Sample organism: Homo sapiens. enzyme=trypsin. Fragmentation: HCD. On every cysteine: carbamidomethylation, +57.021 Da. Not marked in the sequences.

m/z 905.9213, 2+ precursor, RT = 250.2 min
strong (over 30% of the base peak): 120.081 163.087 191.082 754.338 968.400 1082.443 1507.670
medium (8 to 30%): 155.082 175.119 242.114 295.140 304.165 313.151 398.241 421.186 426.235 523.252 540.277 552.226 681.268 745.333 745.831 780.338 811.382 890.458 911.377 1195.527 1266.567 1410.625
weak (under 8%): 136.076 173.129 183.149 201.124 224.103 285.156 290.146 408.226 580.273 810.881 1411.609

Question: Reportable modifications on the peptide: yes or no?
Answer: Yes. To be listed: carbamylation on the N-terminus.

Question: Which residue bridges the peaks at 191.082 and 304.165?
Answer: Gap of 113.083 observed, consistent with residue mass 113.084 for leucine or isoleucine (L/I).

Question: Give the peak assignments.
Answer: 175.119 = y1, 290.146 = y2, 421.186 = y3, 552.226 = y4, 681.268 = y5, 780.338 = y6, 911.377 = y7, 968.400 = y8, 1082.443 = y9, 1195.527 = y10, 1266.567 = y11, 1410.625 = y13, 1507.670 = y14, 754.338 = y14^2, 810.881 = y15^2, 191.082 = b1, 304.165 = b2, 745.333 = y14-18^2, 745.831 = y14-17^2, 163.087 = a1, 155.082 = PG internal, 224.103 = PGS-18 internal, 242.114 = PGS internal, 285.156 = LNG internal, 313.151 = PGSA internal, 426.235 = PGSAL internal, 540.277 = PGSALN internal, 120.081 = Imm-F, 811.382 = y15^2+i

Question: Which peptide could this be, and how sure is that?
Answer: [Carbamyl]-FIPGSALNGMVEMMDR
Confidence: 99%

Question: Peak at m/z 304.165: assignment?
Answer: Identity of m/z 304.165: b2 - the first 2 residues (FI), charge 1+.

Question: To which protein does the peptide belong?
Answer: Isoleucine--tRNA ligase, mitochondrial (IARS2, Q9NSE4), residues 501 to 516.

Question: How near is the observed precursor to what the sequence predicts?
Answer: The m/z should be 905.9179 in theory, so the error is +3.8 ppm.